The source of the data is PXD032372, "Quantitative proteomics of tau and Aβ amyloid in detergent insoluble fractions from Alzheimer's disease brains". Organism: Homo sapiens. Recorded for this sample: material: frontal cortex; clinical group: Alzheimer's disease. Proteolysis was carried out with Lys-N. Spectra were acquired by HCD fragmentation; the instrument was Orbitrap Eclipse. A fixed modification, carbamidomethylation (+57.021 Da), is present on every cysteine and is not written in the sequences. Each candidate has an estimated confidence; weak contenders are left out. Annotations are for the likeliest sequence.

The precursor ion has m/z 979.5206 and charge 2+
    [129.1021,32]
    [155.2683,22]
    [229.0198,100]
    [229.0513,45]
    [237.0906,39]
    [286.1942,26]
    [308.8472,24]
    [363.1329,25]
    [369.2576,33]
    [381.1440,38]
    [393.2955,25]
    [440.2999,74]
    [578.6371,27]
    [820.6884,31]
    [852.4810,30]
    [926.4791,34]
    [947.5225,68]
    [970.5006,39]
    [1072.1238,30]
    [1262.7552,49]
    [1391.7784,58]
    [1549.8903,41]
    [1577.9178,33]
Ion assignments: 440.2999 is b4, 947.5225 is precursor-64(2+), 1391.7784 is b14, 1262.7552 is b13, 970.5006 is precursor-18(2+), 237.0906 is y2, 381.1440 is y4, 926.4791 is b19-17(2+), 369.2576 is b3, 1577.9178 is b16, 852.4810 is b18-18(2+), 363.1329 is y4-18
Match: RIVAPGKGILAADESVGSM[+15.9949]A
How sure: good
PTMs: oxidation on M19 | Calculated monoisotopic mass: 1957.0303 Da | Error: -1.8 ppm | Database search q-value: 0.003 | From protein: Fructose-bisphosphate aldolase C (ALDOC, P09972) | Residues: 22-41 | Organism: Homo sapiens | Cleavage: one end was not made by the enzyme | Order taken from the database: R1-V3, P5-D13, S15-V16, G17-S18, M19-A20